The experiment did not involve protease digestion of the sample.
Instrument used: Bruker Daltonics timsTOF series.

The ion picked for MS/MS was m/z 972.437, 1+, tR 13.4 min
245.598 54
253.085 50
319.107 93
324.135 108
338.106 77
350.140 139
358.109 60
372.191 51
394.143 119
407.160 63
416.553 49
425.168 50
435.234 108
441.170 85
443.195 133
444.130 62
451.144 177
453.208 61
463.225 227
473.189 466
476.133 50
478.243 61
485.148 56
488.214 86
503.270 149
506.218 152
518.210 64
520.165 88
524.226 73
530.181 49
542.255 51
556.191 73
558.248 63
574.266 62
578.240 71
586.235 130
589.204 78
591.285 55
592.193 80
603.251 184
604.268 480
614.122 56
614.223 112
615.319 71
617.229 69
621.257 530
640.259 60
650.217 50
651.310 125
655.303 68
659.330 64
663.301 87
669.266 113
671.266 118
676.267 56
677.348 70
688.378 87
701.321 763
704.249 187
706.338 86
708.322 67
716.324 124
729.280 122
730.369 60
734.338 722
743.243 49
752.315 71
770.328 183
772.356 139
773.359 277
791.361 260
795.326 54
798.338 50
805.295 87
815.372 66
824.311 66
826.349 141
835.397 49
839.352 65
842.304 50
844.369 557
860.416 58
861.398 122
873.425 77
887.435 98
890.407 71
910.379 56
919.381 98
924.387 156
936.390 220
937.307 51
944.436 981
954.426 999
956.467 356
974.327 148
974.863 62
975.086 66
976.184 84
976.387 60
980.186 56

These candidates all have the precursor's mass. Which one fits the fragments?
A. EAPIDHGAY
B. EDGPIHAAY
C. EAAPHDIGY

C, i.e. EAAPHDIGY.

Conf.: 0.99
Explained peaks: 604.27 = y5, 701.32 = y6, 772.36 = y7, 621.26 = b6, 734.34 = b7, 791.36 = b8, 603.25 = b6-H2O, 716.32 = b7-H2O, 773.36 = b8-H2O, 706.34 = a7, 954.43 = prec-H2O, 350.14 = int PHD, 463.23 = int PHDI